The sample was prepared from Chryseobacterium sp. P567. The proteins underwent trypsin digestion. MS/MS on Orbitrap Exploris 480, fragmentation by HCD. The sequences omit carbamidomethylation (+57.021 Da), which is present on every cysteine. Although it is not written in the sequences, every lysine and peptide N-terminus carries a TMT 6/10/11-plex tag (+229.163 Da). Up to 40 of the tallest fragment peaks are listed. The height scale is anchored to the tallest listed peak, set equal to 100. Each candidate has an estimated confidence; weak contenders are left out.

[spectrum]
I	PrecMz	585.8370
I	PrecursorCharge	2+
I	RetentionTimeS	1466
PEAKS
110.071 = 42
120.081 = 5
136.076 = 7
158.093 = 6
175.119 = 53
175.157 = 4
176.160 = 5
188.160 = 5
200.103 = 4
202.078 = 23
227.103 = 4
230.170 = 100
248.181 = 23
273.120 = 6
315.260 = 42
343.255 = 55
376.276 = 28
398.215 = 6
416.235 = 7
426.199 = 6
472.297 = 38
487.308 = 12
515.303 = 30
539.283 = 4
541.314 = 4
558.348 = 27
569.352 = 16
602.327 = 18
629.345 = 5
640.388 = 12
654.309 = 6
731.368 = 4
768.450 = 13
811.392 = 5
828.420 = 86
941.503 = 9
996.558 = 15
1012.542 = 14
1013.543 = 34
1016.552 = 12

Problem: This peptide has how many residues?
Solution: Residues: 8.

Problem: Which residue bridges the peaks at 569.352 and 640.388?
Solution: They sit 71.036 apart, and that matches alanine (A) (residue mass 71.037).

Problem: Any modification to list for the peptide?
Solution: Nope.

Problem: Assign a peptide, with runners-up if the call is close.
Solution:
- LPEAQLDR | 0.99

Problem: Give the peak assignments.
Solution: y1-NH3 = 158.093; y1 = 175.119; AQ internal = 200.103; PE internal = 227.103; whole tag = 230.170; y2-NH3 = 273.120; a1 = 315.260; b1 = 343.255; PEAQ internal = 426.199; PEAQL internal = 539.283; b3 = 569.352; y5 = 602.327; b4 = 640.388; PEAQLD internal = 654.309; y6 = 731.368; b5 = 768.450; y7-NH3 = 811.392; y7 = 828.420; b7 = 996.558

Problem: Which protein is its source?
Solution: MoxR family ATPase (EU348_11940, A0A411DNA2, Chryseobacterium indologenes), residues 187 to 194; the same sequence is also encoded elsewhere (other genes: 4).

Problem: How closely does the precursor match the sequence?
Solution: The calculated m/z comes out at 585.8376, for an error of -1.1 ppm.

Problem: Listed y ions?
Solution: y1, y5, y6 and y7.